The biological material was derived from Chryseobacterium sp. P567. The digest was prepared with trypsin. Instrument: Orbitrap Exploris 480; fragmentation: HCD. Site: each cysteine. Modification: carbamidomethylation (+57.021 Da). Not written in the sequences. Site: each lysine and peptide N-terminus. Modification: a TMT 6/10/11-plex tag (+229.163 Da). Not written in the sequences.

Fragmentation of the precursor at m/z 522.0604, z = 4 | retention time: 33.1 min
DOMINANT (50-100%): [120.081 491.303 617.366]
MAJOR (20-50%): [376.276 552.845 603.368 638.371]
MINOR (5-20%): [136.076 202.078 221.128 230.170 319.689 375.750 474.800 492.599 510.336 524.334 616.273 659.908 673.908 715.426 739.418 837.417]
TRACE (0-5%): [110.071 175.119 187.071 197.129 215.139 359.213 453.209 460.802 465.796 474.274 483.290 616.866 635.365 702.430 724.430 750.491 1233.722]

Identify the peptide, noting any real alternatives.
YKPTVGEITFN(+0.98)K (99%)

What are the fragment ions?
* 376.276 = y1
* 491.303 = y2
* 638.371 = y3
* 319.689 = y3²⁺
* 739.418 = y4
* 750.491 = b2
* 375.750 = b2²⁺
* 474.800 = b4²⁺
* 524.334 = b5²⁺
* 552.845 = b6²⁺
* 1233.722 = b7
* 617.366 = b7²⁺
* 673.908 = b8²⁺
* 724.430 = b9²⁺
* 474.274 = y2-NH3
* 465.796 = b4-H2O²⁺
* 715.426 = b9-H2O²⁺
* 187.071 = int. GE
* 197.129 = int. IT-H2O
* 215.139 = int. IT
* 120.081 = imm. F
* 136.076 = imm. Y
* 230.170 = tag ion

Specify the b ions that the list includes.
b2, b4, b5, b6, b7, b8 and b9.

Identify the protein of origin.
Type VI secretion system needle protein Hcp (EU348_11755, A0A411DN77, Chryseobacterium indologenes), residues 67 to 78; it is shared, with other genes numbering 5.